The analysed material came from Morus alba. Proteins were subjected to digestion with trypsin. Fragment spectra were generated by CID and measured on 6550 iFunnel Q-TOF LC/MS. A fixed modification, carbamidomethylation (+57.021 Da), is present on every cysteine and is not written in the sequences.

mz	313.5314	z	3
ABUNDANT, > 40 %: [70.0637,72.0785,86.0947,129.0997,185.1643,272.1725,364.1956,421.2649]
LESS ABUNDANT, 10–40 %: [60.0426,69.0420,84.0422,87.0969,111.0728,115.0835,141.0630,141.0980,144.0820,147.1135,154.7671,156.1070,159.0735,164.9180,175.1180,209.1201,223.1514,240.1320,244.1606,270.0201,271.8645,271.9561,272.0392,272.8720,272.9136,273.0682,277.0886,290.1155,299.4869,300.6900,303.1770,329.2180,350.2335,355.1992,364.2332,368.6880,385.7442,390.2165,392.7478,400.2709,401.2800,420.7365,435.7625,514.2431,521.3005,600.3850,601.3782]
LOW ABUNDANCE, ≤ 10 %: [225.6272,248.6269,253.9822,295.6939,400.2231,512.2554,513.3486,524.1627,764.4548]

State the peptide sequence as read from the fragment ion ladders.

At charge 3+, a precursor m/z of 313.5314 gives a neutral mass of 937.572 Da.

y ions, from the C-terminus, starting at water plus a proton (19.018):
y1 175.1180: +156.1002 = R
y2 272.1725: +97.0545 = P
y3 400.2709: +128.0984 = K
y4 513.3486: +113.0777 = L/I
y5 600.3850: +87.0364 = S
Gap from the last y ion to MH+: 338.19 = a stretch of undetermined residues

b series, reading in from the N-terminus, initial value a proton (1.007):
b ion 240.1320: +239.1247 = a stretch of undetermined residues
b ion 764.4548: +524.3228 = a stretch of undetermined residues
Step from the last b ion to MH+ less water: 156.11 = R

b 240.1320 plus y 600.3850 differs from the neutral mass plus two protons by 99.07 = V

Partial sequence: [239.1247 Da]VSLKPR. L is written for L/I.

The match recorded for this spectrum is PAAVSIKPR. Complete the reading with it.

Gap 239.1247 -> PAA (239.127)
Peptide mass: 937.571 Da (calculated).

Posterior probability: 0.99
Labelled peaks:
* 70.06 = immonium P
* 72.08 = immonium V
* 86.09 = immonium L/I
* 175.12 = y1
* 240.13 = b3
* 272.17 = y2
* 300.69 = y5++
* 329.22 = internal-SIK
* 350.23 = y6++
* 385.74 = y7++
* 400.27 = y3
* 421.26 = y8++
* 513.35 = y4
* 521.30 = b6-H2O
* 600.39 = y5
* 764.45 = b8